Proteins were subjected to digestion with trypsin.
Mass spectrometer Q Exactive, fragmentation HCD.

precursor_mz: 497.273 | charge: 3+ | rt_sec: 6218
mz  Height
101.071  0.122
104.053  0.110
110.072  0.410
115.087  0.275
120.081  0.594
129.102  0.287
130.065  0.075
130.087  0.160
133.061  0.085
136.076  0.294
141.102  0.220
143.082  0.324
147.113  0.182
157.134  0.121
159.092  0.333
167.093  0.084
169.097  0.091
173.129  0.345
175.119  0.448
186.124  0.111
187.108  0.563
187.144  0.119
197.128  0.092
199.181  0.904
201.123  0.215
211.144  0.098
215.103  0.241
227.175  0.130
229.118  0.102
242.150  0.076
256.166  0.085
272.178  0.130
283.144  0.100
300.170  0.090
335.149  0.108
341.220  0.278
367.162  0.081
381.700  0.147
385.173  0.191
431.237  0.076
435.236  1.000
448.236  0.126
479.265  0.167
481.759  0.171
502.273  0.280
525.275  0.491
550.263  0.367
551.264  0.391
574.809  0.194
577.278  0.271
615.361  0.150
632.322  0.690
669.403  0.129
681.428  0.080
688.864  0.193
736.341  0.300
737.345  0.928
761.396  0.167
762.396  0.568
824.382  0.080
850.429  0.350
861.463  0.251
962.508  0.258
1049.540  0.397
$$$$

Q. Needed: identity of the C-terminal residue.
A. Arginine (R).

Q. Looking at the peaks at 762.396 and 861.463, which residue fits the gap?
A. gap=99.067; residue=valine (V); residue mass=99.068

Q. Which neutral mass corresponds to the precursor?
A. 1488.797 Da; that is (m/z − 1.00728) times 3.

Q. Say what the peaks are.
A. y1 +R 175.119; y2 +C[+57.0215] 335.149; y3 +L 448.236; y4 +E 577.278; y5 +K[+57.0215] 762.396; y5^2 381.700; y6 +V 861.463; y6^2 431.237; y7 +T 962.508; y7^2 481.759; y8 +S 1049.540; y8^2 525.275; y9^2 +V 574.809; y10^2 +D 632.322; y11^2 +I 688.864; b2 +II 227.175; a2 199.181

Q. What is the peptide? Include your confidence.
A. IIDVSTVK[+57.0215]ELC[+57.0215]R - 0.90